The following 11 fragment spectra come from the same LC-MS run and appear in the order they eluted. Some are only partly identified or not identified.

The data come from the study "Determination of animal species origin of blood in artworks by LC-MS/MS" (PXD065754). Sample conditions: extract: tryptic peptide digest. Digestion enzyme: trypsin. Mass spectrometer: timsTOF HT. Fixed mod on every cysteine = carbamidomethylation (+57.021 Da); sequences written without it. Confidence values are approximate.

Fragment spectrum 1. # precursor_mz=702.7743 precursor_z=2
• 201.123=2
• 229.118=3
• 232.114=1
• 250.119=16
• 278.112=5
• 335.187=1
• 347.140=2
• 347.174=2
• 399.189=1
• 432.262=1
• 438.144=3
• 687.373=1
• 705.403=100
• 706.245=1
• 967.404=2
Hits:
1. NYCVDCEETSK	90%
Formula: C55H85N15O24S2 | Precursor mass error: +0.5 ppm | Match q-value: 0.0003
Marked peaks: 250.12 a2, 278.11 b2, 335.19 y3, 438.14 b3, 967.40 y8

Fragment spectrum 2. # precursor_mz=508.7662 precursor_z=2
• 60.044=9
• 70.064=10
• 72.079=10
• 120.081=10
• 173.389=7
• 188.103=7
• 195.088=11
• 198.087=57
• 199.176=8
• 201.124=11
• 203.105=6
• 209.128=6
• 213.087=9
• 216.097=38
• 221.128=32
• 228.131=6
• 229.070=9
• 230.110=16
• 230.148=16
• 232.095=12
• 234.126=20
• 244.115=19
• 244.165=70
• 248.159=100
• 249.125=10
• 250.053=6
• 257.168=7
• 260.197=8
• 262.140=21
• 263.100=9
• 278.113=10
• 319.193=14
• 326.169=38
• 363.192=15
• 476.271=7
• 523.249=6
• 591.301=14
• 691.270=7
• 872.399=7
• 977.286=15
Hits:
1. QSPIDIDTK	99%
Formula: C43H73N11O17 | Precursor mass error: -0.7 ppm | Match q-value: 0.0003 | Protein: Carbonic anhydrase (CA2, A0ABI7XXQ5) | Protein's organism: Felis catus
Marked peaks: 60.04 S immonium, 70.06 P immonium, 188.10 a2, 198.09 b2-H2O, 216.10 b2, 230.15 y2-H2O, 248.16 y2, 326.17 int PID, 363.19 y3, 476.27 y4, 523.25 b5-H2O, 591.30 y5

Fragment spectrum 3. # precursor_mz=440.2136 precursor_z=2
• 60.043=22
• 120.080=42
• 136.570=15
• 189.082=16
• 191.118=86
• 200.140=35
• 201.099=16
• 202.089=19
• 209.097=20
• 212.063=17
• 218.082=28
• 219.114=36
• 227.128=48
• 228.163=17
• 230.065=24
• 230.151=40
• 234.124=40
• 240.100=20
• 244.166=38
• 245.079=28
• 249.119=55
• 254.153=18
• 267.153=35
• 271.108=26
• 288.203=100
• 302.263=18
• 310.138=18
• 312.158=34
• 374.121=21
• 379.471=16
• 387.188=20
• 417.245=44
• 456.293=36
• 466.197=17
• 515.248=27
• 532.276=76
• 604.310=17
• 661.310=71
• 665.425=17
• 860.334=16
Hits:
1. AFEDELR	65%
2. none of these	35%
Marked peaks: 120.08 F immonium, 191.12 a2, 201.10 b2-H2O, 219.11 b2, 288.20 y2, 374.12 int EDE, 417.25 y3, 515.25 y4-NH3, 532.28 y4, 661.31 y5

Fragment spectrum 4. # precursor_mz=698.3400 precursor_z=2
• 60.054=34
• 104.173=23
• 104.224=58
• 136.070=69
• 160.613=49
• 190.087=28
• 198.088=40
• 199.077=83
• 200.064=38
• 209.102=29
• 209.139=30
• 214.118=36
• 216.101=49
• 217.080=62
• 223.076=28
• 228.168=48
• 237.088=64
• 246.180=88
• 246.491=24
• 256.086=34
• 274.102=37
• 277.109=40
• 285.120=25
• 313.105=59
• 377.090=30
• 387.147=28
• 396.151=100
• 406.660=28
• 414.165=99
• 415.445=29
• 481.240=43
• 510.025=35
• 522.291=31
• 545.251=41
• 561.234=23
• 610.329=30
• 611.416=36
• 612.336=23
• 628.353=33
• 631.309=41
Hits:
1. ESGGTLQNSFEVK	50%
2. none of these	50%
Marked peaks: 217.08 b2, 228.17 y2-H2O, 246.18 y2, 274.10 b3, 522.29 y4, 545.25 b6

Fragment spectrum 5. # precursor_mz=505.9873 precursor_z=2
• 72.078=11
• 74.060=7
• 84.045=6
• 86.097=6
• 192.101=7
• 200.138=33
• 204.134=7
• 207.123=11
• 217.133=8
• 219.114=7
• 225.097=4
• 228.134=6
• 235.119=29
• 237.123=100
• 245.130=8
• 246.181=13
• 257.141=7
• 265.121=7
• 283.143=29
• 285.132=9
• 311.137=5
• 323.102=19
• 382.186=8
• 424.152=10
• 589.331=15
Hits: unidentified

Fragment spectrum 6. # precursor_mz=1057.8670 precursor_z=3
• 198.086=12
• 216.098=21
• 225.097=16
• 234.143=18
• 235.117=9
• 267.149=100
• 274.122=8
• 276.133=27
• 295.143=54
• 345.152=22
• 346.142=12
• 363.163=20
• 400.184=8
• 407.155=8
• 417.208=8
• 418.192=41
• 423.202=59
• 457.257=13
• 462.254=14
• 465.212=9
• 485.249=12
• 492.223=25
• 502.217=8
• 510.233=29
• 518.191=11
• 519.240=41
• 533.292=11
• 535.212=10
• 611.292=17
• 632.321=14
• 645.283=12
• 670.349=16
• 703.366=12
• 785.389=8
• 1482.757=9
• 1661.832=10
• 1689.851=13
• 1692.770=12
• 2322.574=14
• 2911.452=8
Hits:
1. FLSHCLLVTLACHHPAEFTPAVHASLDK	90%
Formula: C143H219N39O39S2 | Precursor mass error: -0.1 ppm | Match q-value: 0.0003
Marked peaks: 267.15 y5^2, 457.26 a4, 462.25 y4, 485.25 b4, 533.29 y5, 645.28 b5, 670.35 y6, 1482.76 y14, 1661.83 a14, 1689.85 b14, 2911.45 y26

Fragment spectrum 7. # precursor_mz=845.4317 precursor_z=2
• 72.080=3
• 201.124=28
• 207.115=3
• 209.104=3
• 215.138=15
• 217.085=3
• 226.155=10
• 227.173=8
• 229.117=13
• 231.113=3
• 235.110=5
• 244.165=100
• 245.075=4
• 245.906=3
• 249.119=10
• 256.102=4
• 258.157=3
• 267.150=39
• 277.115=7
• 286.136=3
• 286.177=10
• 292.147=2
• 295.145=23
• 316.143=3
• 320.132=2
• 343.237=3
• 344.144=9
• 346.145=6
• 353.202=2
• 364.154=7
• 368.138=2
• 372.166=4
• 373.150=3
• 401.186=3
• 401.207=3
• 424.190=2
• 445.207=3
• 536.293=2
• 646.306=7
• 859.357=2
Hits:
1. DIDEEKELLDFVPK	90%
Formula: C76H120N16O27 | Precursor mass error: -1.2 ppm | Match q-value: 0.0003
Marked peaks: 72.08 V immonium, 201.12 a2, 226.16 y2-H2O, 227.17 int LL, 229.12 b2, 244.17 y2, 245.08 int DE, 343.24 y3, 344.14 b3, 859.36 b7

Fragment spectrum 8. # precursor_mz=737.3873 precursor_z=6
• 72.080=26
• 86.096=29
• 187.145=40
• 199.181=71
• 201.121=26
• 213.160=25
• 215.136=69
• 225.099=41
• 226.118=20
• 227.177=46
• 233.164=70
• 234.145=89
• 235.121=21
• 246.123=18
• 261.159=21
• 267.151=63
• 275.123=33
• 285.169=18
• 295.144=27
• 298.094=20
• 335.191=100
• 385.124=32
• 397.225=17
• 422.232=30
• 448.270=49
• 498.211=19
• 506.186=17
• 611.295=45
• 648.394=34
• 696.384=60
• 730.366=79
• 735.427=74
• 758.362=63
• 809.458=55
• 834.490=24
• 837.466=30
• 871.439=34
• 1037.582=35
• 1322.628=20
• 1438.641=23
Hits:
1. LLSHCLLVTLACHHPTEFTPAVHASLDKFFAAVSTVLTSK	90%
Formula: C201H316N52O56S2 | Precursor mass error: -2.7 ppm | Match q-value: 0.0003
Marked peaks: 72.08 V immonium, 86.10 L/I immonium, 199.18 a2, 201.12 int LS, 213.16 int LV, 225.10 int SH, 227.18 b2, 234.15 y2, 235.12 int HP, 267.15 int FF-CO, 275.12 int HH, 295.14 int FF, 335.19 y3, 448.27 y4, 498.21 int LSHC, 611.30 b5, 648.39 y6, 735.43 y7, 834.49 y8, 837.47 b7, 1037.58 b9

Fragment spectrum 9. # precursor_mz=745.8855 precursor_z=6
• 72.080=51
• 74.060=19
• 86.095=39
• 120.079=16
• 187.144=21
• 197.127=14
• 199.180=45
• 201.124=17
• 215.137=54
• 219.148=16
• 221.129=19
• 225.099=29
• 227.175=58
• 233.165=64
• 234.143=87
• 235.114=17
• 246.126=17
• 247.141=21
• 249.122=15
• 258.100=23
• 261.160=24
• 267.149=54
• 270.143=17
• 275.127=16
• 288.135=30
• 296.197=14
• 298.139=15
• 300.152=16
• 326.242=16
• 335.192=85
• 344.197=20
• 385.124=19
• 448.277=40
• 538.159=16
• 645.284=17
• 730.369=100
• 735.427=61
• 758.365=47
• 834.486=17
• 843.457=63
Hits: no peptide assigned

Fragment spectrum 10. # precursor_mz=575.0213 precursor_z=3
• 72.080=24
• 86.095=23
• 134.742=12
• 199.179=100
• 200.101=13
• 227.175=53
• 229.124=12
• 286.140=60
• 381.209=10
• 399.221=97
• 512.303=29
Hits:
1. LLGDILIIVLAAHFSK	90%
Formula: C83H139N19O20 | Precursor mass error: -1.3 ppm | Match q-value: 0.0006
Marked peaks: 72.08 V immonium, 86.10 L/I immonium, 199.18 a2, 227.18 b2, 286.14 int LGD, 381.21 y3, 399.22 b4, 512.30 b5

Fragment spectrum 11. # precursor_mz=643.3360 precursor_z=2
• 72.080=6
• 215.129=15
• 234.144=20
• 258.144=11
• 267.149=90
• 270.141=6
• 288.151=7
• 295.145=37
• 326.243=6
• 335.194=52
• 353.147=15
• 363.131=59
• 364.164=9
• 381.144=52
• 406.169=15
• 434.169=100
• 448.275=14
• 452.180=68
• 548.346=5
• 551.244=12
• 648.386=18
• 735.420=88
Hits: no reliable match